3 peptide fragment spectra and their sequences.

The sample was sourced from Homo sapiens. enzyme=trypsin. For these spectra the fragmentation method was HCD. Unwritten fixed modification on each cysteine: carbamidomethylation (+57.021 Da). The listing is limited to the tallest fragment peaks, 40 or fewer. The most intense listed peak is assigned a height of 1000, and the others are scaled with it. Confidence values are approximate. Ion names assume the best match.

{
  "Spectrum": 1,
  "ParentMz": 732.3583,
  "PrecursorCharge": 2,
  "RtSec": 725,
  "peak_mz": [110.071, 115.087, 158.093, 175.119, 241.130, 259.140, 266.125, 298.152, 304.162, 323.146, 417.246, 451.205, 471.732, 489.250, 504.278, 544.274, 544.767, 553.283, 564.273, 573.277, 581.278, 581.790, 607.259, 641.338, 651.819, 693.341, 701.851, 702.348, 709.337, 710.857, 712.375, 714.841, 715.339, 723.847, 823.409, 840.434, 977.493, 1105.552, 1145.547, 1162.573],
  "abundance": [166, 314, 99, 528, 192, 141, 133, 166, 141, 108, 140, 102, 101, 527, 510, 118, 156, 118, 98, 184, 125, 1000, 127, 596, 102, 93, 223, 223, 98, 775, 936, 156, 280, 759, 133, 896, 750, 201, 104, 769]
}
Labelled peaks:
* 175.119 = y1 +R
* 304.162 = y2 +E
* 417.246 = y3 +L
* 504.278 = y4 +S
* 641.338 = y5 +H
* 712.375 = y6 +A
* 840.434 = y7 +Q
* 977.493 = y8 +H
* 489.250 = y8^2+
* 1105.552 = y9 +Q
* 553.283 = y9^2+
* 1162.573 = y10 +G
* 581.790 = y10^2+
* 158.093 = y1-17
* 823.409 = y7-17
* 544.274 = y9-18^2+
* 544.767 = y9-17^2+
* 1145.547 = y10-17
* 573.277 = y10-17^2+
* 651.819 = y11-17^2+
* 607.259 = b6-17
* 723.847 = precursor-17^2+
* 266.125 = int QH
* 323.146 = int GQH
* 451.205 = int GQHQ
* 110.071 = immonium H
Rank 1: GSR[Deamidated]GQHQAHSLER
ID confidence: 0.98
From protein: Myelin proteolipid protein (PLP1, P60201)

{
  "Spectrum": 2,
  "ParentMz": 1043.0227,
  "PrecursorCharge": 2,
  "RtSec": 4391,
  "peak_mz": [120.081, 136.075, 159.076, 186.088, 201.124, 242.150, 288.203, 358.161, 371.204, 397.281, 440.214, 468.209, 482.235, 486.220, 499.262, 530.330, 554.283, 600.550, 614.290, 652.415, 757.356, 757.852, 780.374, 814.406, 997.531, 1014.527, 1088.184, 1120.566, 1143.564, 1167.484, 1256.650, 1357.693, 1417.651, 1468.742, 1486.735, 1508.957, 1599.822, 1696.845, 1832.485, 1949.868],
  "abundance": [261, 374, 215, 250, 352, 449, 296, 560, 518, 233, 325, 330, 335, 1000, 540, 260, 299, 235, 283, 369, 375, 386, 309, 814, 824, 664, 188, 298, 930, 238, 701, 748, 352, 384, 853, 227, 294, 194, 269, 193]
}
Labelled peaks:
* 371.204 = y3 +HSK
* 499.262 = y4 +Q
* 614.290 = y5 +D
* 814.406 = y7 +SL
* 1014.527 = y9 +SL
* 1143.564 = y10 +E
* 1256.650 = y11 +L
* 1357.693 = y12 +T
* 1486.735 = y13 +E
* 1599.822 = y14 +I
* 242.150 = b3 +AGI
* 486.220 = b5 +ED
* 482.235 = y4-17
* 468.209 = b5-18
* 201.124 = int SL
* 358.161 = int IED
Rank 1: AGIEDIETLESLSLDQHSK
ID confidence: 0.99
From protein: PDZ domain-containing protein 8 (PDZD8, Q8NEN9)

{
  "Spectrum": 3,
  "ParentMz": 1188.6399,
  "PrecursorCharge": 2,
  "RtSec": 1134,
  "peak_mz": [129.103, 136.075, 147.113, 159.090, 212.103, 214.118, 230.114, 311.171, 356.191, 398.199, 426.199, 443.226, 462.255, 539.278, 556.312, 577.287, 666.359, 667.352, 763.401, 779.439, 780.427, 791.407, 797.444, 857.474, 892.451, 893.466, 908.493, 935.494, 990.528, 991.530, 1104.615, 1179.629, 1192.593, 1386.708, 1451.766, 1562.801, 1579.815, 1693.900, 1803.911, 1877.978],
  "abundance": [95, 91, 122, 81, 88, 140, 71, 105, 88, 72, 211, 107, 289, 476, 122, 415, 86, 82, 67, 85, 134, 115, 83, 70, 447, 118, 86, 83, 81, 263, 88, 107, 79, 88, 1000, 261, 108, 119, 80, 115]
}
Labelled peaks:
* 147.113 = y1 +K
* 462.255 = y4 +SDL
* 577.287 = y5 +N[Deamidated]
* 791.407 = y7 +TL
* 892.451 = y8 +T
* 991.530 = y9 +V
* 1104.615 = y10 +L
* 1451.766 = y13 +PYS
* 1579.815 = y14 +Q
* 230.114 = b2 +QT
* 443.226 = b4 +VN
* 556.312 = b5 +L
* 797.444 = b7 +QL
* 129.103 = y1-18
* 1562.801 = y14-17
* 1803.911 = y16-17
* 212.103 = b2-18
* 311.171 = b3-18
* 426.199 = b4-17
* 539.278 = b5-17
* 666.359 = b6-18
* 667.352 = b6-17
* 779.439 = b7-18
* 780.427 = b7-17
* 908.493 = b8-17
* 1179.629 = precursor-18^2+
* 214.118 = int VN
* 356.191 = int NLQ
* 136.075 = immonium Y
Rank 1: QTVNLQLQPYSLVTTLN[Deamidated]SDLK
ID confidence: 0.99
From protein: Apolipoprotein B-100 (APOB, P04114)